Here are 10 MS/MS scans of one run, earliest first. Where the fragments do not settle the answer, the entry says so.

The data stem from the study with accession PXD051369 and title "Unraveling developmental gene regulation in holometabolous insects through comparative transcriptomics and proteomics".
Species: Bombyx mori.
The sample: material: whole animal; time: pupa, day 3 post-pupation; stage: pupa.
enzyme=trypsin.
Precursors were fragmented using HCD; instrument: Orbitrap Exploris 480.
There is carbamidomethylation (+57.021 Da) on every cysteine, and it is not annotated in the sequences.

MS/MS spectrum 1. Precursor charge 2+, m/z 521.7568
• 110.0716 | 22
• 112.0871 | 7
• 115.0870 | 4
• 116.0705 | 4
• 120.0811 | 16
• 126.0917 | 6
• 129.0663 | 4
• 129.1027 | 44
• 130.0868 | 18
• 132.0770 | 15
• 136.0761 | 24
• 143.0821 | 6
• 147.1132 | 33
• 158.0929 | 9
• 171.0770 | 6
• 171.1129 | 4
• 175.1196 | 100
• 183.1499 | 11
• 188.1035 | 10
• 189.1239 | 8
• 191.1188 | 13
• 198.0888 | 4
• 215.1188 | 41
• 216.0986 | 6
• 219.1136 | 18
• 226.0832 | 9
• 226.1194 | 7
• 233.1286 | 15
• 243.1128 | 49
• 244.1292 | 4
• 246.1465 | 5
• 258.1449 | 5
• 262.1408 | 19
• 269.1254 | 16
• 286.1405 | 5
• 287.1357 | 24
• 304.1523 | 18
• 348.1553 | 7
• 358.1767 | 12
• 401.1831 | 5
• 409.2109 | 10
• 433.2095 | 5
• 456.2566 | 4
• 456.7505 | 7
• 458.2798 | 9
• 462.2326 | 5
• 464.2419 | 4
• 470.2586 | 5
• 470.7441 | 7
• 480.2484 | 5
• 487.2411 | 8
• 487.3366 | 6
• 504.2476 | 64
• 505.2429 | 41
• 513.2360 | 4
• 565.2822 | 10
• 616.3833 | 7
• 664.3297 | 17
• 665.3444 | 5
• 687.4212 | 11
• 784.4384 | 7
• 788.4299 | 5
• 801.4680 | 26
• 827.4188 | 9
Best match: NTYVTSTEK, 90%
Share of listed intensity explained: 18% | Neutral mass: 1041.499 Da
Explained peaks: {"y1-H2O": 129.10, "y1-NH3": 130.09, "imm(Y)": 136.08, "y1": 147.11, "a2": 188.10, "b2-H2O": 198.09, "b2": 216.10, "y2-H2O": 258.14, "y4": 464.24, "y5": 565.28, "y7": 827.42}

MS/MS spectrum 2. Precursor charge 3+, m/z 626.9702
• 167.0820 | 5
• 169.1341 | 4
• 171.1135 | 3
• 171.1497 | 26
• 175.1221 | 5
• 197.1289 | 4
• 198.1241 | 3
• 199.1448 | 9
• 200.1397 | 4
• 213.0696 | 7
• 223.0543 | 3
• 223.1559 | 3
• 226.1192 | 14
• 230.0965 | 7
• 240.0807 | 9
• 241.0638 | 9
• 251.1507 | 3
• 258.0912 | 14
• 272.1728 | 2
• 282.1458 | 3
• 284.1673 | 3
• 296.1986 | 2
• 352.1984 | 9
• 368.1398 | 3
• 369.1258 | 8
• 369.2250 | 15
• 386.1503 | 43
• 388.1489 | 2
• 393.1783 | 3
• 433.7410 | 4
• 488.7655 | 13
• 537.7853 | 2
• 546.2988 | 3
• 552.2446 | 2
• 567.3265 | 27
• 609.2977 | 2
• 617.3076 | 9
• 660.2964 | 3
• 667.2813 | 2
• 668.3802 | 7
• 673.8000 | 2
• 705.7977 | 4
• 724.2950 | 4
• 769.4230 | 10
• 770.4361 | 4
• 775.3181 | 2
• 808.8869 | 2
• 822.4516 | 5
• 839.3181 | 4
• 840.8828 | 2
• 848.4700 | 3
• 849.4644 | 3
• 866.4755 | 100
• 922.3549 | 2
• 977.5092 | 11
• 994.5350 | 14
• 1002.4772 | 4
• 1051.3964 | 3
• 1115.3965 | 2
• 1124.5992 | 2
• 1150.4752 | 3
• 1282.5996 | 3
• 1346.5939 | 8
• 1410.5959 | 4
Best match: VVAAKPVVEM(+15.99)DGDEM(+15.99)TR, 90%
Share of listed intensity explained: 18% | Neutral mass: 1877.889 Da
Explained peaks: {"a2": 171.15, "y1": 175.12, "b2": 199.14, "y4": 552.24, "y6-CH4SO": 660.30, "y5": 667.28, "y12-CH4SO(2+)": 673.80, "y12(2+)": 705.80, "y6": 724.30, "y7-CH4SO": 775.32, "y15-CH4SO(2+)": 808.89, "y7": 839.32, "y15(2+)": 840.88, "y8-CH4SO": 922.35, "y9-CH4SO": 1051.40, "y9": 1115.40, "y10-CH4SO": 1150.48, "y12-CH4SO": 1346.59, "y12": 1410.60}
Likely interfering peptide: CPQPTTPTPPR (2+, m/z 626.31): b2 258.09, y2 272.17, y3 369.23, b3 386.15, y5 567.33, y7 769.42, y8 866.48, y9 994.54

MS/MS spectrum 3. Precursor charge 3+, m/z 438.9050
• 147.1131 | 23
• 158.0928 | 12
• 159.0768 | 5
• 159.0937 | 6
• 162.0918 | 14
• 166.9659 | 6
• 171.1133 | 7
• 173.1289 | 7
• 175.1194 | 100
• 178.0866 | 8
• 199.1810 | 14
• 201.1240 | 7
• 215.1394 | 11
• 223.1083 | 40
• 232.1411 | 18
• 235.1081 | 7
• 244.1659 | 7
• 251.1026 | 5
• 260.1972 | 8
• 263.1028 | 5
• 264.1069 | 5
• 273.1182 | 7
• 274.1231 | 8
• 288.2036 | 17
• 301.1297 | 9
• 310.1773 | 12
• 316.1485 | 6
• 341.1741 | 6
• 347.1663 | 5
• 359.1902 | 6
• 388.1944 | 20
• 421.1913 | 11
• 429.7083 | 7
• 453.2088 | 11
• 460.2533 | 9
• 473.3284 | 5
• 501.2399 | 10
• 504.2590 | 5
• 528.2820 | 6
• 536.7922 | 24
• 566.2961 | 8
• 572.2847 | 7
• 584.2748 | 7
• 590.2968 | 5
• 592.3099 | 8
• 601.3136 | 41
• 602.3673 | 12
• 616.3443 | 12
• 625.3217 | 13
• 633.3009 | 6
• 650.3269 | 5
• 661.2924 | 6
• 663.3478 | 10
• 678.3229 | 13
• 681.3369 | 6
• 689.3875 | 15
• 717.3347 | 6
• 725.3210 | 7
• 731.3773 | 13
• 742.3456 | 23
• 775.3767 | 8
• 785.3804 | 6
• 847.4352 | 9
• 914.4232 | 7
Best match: IEQERLEELR, 90%
Share of listed intensity explained: 29% | Neutral mass: 1313.693 Da
Explained peaks: {"y1-NH3": 158.09, "y1": 175.12, "a2": 215.14, "y2": 288.20, "y4-H2O": 528.28, "y8(2+)": 536.79, "y9-H2O(2+)": 592.31, "y9(2+)": 601.31}

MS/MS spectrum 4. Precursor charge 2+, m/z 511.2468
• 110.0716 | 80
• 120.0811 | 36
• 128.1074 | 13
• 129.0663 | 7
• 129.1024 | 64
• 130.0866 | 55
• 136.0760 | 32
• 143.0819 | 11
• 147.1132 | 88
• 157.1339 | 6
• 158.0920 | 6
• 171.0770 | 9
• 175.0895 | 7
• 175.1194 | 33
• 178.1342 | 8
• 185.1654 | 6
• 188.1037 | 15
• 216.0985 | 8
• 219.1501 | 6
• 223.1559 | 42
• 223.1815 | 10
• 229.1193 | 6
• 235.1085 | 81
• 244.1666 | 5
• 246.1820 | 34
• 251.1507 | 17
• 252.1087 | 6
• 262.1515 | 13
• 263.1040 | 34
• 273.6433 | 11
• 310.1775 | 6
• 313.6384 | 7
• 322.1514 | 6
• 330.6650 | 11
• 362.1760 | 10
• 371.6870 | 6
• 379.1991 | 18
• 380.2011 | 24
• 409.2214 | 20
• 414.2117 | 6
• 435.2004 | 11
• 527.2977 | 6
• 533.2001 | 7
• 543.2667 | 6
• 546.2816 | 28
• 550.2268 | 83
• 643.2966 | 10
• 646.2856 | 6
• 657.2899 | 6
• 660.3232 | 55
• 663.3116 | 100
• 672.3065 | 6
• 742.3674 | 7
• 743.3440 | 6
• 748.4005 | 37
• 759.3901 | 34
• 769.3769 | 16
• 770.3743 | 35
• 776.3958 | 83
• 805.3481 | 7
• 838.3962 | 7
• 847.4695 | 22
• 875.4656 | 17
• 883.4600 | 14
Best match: DFVNHFSR, 99%
Share of listed intensity explained: 34% | Neutral mass: 1020.479 Da
Explained peaks: {"imm(H)": 110.07, "imm(F)": 120.08, "y1-NH3": 158.09, "y1": 175.12, "a2": 235.11, "y2": 262.15, "b2": 263.10, "y4(2+)": 273.64, "y5-NH3(2+)": 322.15, "y5(2+)": 330.67, "b3": 362.18, "y6-NH3(2+)": 371.69, "y6(2+)": 380.20, "y3": 409.22, "y4": 546.28, "y5-NH3": 643.30, "y5": 660.32, "y6-NH3": 742.37, "y6": 759.39}

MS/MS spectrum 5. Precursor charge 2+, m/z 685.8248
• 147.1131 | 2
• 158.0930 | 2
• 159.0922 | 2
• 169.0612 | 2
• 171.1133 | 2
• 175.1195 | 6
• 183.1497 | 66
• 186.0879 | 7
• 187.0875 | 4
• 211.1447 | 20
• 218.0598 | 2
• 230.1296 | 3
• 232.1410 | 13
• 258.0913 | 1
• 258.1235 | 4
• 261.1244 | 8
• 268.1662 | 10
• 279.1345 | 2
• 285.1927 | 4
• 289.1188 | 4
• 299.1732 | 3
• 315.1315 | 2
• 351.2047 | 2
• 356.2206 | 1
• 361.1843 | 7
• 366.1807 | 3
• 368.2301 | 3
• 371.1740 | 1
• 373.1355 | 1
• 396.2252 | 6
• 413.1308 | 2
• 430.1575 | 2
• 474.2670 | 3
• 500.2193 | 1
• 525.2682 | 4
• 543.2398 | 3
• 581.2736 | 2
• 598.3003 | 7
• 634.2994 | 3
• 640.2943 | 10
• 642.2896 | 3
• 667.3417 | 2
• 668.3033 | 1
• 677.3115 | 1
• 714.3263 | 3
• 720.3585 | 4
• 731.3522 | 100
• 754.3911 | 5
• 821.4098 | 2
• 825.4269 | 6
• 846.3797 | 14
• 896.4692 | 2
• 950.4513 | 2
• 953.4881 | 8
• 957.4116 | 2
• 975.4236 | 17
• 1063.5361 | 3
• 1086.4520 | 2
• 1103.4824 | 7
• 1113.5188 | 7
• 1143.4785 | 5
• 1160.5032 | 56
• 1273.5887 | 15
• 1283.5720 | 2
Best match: AWCGAAGVPYYR, 90%
Share of listed intensity explained: 11% | Neutral mass: 1369.635 Da
Explained peaks: {"y1-NH3": 158.09, "imm(W)": 159.09, "y1": 175.12, "a2": 230.13, "b2": 258.12, "y4-NH3": 581.27, "y4": 598.30, "p-NH3(2+)": 677.31, "y6": 754.39, "y7": 825.43, "y8": 896.47, "y9": 953.49, "y10": 1113.52}

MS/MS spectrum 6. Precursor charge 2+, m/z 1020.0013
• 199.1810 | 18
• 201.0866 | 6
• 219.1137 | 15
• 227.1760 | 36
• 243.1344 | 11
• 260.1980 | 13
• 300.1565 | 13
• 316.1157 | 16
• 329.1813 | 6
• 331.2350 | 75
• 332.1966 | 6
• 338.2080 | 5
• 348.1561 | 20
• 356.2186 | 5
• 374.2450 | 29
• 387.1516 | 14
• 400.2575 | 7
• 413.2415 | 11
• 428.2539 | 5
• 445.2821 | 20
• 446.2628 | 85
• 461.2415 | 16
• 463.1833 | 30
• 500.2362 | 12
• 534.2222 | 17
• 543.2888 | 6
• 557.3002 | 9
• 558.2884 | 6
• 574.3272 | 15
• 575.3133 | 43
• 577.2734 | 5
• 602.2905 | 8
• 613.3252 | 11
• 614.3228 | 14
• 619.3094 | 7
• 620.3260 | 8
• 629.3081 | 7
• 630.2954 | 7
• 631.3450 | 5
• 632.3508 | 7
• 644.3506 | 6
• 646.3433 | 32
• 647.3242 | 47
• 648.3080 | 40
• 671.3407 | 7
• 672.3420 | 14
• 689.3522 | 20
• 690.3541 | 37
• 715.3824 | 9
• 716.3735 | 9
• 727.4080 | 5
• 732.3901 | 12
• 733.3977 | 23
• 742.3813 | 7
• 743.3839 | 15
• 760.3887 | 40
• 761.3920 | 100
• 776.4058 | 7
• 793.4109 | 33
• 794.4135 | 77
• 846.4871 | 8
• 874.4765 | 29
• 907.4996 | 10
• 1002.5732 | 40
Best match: (+42.01)-VTLNVEDFGQHHGETVSK, 55%
Neutral mass: 2037.988 Da
Explained peaks: {"b2": 243.13, "b3-H2O": 338.21, "b3": 356.22, "y6": 620.33}

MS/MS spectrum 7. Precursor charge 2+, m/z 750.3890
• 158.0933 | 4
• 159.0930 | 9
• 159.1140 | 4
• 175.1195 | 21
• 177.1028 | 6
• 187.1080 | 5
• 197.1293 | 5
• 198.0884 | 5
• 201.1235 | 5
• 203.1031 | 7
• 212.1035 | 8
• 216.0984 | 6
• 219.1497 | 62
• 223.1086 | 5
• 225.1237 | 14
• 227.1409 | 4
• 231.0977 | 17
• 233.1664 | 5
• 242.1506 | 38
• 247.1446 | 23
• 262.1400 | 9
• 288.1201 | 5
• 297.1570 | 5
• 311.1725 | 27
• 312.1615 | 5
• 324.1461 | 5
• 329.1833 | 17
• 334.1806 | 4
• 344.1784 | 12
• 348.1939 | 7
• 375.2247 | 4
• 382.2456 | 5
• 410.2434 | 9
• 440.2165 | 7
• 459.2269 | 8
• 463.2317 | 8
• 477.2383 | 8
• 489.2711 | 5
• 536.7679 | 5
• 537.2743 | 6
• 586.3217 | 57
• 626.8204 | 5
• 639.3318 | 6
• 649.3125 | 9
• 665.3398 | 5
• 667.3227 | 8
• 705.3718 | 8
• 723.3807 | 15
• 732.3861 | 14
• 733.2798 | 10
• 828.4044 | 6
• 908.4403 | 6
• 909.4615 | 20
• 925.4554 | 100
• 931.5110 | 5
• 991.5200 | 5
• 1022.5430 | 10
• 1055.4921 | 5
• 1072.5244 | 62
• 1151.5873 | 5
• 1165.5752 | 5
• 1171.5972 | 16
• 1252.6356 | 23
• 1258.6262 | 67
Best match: LQSVFPYQQYAR, 99%
Share of listed intensity explained: 58% | Neutral mass: 1498.763 Da
Explained peaks: {"y1-NH3": 158.09, "SV-CO internal": 159.11, "y1": 175.12, "SV internal": 187.11, "QS-H2O internal": 198.09, "QS internal": 216.10, "VF-CO internal": 219.15, "b2-NH3": 225.12, "b2": 242.15, "VF internal": 247.14, "b3-H2O": 311.17, "b3": 329.18, "b4-H2O": 410.24, "y7(2+)": 463.23, "y8(2+)": 536.77, "y4": 537.27, "y5": 665.34, "y6": 828.40, "y7": 925.46, "y8-NH3": 1055.49, "y8": 1072.52, "y9": 1171.60, "y10": 1258.63}

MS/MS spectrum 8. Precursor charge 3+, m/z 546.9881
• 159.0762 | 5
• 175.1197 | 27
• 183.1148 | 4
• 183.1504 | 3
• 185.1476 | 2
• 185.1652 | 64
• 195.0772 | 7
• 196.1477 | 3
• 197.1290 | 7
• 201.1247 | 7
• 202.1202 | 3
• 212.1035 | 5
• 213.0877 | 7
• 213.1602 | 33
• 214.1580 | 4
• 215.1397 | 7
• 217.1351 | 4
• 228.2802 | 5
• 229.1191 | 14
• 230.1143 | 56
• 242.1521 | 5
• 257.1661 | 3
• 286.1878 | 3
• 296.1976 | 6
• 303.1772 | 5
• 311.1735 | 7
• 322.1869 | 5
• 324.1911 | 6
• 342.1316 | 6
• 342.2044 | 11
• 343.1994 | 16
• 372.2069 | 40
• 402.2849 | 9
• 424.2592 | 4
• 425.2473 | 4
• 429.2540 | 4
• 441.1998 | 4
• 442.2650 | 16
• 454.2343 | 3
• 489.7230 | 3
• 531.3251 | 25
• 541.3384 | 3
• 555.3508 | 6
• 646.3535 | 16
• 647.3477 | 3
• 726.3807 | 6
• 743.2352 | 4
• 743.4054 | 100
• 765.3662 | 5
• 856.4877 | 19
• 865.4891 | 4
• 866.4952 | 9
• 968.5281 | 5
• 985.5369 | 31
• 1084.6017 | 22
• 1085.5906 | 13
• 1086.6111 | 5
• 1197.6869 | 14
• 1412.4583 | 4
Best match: IVTQLVEIPDEVKR, 99%
Share of listed intensity explained: 81% | Neutral mass: 1637.942 Da
Explained peaks: {"y1": 175.12, "VT-H2O internal": 183.11, "a2": 185.17, "VT internal": 201.12, "TQ-CO internal": 202.12, "TQ-H2O internal": 212.10, "PD internal": 213.09, "b2": 213.16, "VE internal": 229.12, "TQ internal": 230.11, "QL internal": 242.15, "y2-NH3": 286.19, "b3-H2O": 296.20, "LVE-H2O internal": 324.19, "PDE internal": 342.13, "LVE internal": 342.20, "TQL internal": 343.20, "y6(2+)": 372.21, "y3": 402.28, "b4-H2O": 424.26, "PDEV internal": 441.20, "b4": 442.27, "y4": 531.33, "b5": 555.35, "y5": 646.35, "y6-NH3": 726.38, "y6": 743.41, "y7": 856.49, "y8": 985.54, "y9": 1084.60, "y10": 1197.69}

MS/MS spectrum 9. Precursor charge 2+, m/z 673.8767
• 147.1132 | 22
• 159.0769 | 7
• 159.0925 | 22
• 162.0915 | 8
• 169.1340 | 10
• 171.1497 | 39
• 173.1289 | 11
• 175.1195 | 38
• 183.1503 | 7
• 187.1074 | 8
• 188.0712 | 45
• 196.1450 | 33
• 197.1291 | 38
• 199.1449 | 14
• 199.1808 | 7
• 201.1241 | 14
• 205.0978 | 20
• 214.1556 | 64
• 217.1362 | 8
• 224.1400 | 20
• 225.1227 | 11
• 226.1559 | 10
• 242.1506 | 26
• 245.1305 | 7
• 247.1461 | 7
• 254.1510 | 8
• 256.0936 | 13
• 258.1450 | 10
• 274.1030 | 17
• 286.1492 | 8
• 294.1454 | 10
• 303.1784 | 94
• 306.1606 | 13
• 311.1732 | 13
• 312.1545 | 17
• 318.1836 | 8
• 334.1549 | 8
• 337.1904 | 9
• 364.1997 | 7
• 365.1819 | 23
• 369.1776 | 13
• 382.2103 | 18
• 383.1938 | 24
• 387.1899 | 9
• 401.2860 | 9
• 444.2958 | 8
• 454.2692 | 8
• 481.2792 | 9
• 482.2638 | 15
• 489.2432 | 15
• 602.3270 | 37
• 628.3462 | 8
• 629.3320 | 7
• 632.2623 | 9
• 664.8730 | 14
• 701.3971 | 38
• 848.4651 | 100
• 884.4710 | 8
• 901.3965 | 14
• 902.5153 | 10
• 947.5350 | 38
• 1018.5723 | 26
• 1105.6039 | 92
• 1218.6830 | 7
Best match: QLSAVFVLADQR, 99%
Share of listed intensity explained: 62% | Neutral mass: 1345.739 Da
Explained peaks: {"SA internal": 159.08, "LS-CO internal": 173.13, "y1": 175.12, "LS internal": 201.12, "a2": 214.16, "b2-H2O": 224.14, "b2-NH3": 225.12, "b2": 242.15, "VF internal": 247.15, "SAV internal": 258.15, "y2-NH3": 286.15, "y2": 303.18, "b3-H2O": 311.17, "b3-NH3": 312.15, "AVF internal": 318.18, "b4-H2O": 382.21, "b4-NH3": 383.19, "b5-H2O": 481.28, "b5-NH3": 482.26, "y4": 489.24, "y5": 602.33, "b6-H2O": 628.35, "b6-NH3": 629.33, "p-H2O(2+)": 664.87, "y6": 701.40, "y7": 848.47, "y8": 947.54, "y9": 1018.57, "y10": 1105.60, "y11": 1218.68}

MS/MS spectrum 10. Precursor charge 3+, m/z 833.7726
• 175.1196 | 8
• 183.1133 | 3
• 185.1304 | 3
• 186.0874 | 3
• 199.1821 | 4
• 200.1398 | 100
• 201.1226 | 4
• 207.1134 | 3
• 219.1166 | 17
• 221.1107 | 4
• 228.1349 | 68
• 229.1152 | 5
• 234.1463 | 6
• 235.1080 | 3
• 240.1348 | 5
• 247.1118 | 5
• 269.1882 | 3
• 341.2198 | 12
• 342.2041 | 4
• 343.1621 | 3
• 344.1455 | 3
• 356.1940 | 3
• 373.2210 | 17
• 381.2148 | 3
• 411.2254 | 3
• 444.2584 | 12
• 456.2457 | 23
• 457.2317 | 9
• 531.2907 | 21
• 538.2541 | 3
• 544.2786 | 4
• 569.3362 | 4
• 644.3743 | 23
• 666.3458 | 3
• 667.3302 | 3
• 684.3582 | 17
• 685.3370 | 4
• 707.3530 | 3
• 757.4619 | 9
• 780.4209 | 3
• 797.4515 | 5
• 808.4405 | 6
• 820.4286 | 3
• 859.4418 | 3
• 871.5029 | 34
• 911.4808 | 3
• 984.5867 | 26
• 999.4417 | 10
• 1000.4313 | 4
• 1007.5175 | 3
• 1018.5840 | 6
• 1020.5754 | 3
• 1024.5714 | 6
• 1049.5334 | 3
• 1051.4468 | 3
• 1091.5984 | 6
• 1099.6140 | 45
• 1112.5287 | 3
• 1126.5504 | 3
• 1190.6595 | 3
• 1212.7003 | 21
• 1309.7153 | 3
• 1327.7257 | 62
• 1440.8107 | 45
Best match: LAIIEHMPLLAGQLGQEFFDEK, 90%
Share of listed intensity explained: 5% | Neutral mass: 2498.296 Da
Explained peaks: {"b2": 185.13, "y5(2+)": 343.16, "y4": 538.25, "b7": 808.44, "y8": 999.44, "b9": 1018.58, "y9": 1112.53}